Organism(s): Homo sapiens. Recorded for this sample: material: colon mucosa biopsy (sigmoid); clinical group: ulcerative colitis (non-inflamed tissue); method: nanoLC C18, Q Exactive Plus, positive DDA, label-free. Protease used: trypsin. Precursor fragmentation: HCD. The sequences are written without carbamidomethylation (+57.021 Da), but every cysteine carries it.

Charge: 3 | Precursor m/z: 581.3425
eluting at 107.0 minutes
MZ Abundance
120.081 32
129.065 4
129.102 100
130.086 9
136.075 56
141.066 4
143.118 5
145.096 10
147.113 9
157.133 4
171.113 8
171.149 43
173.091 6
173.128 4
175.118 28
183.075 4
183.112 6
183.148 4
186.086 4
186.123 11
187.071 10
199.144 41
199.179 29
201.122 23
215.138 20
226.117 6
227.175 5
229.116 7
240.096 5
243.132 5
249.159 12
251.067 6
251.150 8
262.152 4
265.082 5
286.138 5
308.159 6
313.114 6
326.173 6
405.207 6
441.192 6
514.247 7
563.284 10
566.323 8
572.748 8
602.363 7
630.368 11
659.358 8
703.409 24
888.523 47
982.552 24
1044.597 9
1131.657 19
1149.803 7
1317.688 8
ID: VVLIGESGVGKTNLLSR (firm)
Modified residues: none; Matched intensity: 32%; Cleavages seen: 9 of 16; Order not shown by the fragments: G5-E6, G8-V9, G10-K11, N13-L15
Assignments: 171.15: a2, 175.12: y1, 199.14: b2, 262.15: y2, 566.32: y11++, 602.36: y5, 659.36: y13++, 703.41: y6, 888.52: y8, 1044.60: y10, 1131.66: y11, 1317.69: y13